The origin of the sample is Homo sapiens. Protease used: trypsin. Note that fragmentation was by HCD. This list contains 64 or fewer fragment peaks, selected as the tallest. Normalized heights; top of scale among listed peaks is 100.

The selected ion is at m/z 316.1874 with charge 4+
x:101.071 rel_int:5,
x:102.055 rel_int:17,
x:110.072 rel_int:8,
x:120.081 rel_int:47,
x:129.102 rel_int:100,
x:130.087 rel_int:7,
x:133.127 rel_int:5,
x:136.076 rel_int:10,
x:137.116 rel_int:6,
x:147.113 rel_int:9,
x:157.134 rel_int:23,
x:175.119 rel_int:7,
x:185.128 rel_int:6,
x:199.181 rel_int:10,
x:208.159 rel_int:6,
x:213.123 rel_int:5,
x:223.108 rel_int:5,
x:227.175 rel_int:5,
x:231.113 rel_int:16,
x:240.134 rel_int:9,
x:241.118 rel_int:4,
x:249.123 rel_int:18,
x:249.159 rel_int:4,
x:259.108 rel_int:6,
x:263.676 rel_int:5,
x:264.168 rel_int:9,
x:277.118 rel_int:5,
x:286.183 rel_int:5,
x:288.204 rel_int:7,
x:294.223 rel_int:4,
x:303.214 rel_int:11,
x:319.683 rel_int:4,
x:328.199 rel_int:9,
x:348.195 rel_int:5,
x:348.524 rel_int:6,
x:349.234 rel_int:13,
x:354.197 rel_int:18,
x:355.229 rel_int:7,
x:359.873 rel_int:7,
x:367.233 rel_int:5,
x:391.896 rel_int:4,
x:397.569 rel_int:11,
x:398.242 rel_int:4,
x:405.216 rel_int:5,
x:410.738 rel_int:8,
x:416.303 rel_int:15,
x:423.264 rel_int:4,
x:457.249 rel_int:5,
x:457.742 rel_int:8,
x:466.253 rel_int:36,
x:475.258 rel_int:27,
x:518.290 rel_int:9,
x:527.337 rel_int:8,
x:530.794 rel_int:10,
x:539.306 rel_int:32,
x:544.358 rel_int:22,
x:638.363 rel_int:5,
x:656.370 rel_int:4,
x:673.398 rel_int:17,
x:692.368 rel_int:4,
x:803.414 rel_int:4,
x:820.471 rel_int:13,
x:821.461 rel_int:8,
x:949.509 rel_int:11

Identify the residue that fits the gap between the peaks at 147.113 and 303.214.
Measured gap 156.101 versus residue mass 156.101: a match to arginine (R).

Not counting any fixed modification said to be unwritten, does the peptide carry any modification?
Negative.

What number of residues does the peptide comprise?
Number of residues: 10.

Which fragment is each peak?
101.071: imm Q
102.055: imm E
120.081: imm F
129.102: y1-H2O+
130.087: y1-NH3+
147.113: y1+
157.134: a2+
185.128: b2+
213.123: b4-NH3++
249.123: internal EF-CO
259.108: internal EF-H2O
264.168: y4-NH3++
277.118: internal EF
303.214: y2+
328.199: y5-H2O++
359.873: y8+++
397.569: y9+++
405.216: internal KEF
410.738: y6++
466.253: y7-H2O++
475.258: y7++
530.794: y8-NH3++
539.306: y8++
544.358: y4+
656.370: y5-NH3+
673.398: y5+
820.471: y6+
949.509: y7+

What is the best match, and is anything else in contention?
ALKEFEQLRK
Match probability: 99%

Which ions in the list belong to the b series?
b2.